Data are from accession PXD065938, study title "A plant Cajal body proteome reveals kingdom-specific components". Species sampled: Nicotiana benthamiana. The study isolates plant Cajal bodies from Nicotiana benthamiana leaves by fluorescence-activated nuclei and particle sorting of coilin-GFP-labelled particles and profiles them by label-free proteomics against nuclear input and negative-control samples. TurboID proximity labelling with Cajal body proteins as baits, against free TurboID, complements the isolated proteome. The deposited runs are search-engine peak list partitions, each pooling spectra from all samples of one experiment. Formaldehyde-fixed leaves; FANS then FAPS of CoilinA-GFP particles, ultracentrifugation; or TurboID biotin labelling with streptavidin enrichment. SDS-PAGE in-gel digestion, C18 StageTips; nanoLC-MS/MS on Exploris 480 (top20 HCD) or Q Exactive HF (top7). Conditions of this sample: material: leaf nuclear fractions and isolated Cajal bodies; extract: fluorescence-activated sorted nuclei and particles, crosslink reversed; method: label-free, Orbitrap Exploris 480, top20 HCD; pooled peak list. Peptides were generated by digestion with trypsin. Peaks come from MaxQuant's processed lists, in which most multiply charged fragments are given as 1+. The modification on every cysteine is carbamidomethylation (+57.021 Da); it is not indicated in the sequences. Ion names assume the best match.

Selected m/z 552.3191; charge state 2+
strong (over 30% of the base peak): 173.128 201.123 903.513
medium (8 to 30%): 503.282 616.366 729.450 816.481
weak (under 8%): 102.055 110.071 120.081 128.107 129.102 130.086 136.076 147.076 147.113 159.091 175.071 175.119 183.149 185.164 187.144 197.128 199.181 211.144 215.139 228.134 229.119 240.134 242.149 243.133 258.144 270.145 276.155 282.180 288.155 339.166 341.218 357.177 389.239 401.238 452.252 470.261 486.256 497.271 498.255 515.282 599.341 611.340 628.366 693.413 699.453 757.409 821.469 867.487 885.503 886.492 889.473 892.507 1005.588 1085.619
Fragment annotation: 147.113 is y1, 276.155 is y2, 389.239 is y3, 503.282 is y4, 616.366 is y5, 729.450 is y6, 816.481 is y7, 903.513 is y8, 201.123 is b2, 288.155 is b3, 129.102 is y1-H2O, 130.086 is y1-NH3, 258.144 is y2-H2O, 486.256 is y4-NH3, 599.341 is y5-NH3, 885.503 is y8-H2O, 886.492 is y8-NH3, 270.145 is b3-H2O, 357.177 is b4-H2O, 470.261 is b5-H2O, 173.128 is a2, 147.076 is internal SS-CO, 175.071 is internal SS, 215.139 is internal LE-CO, 228.134 is internal IN, 243.133 is internal LE, 341.218 is internal IIN, 401.238 is internal LSSI, 102.055 is imm. E
Best candidate: SLSSIINLEK
Match probability: 99%
Modified residues: none | Molecular formula: C48H86N12O17 | Error: +0.2 ppm | Matched intensity: 82% | Bond coverage: 8 of 9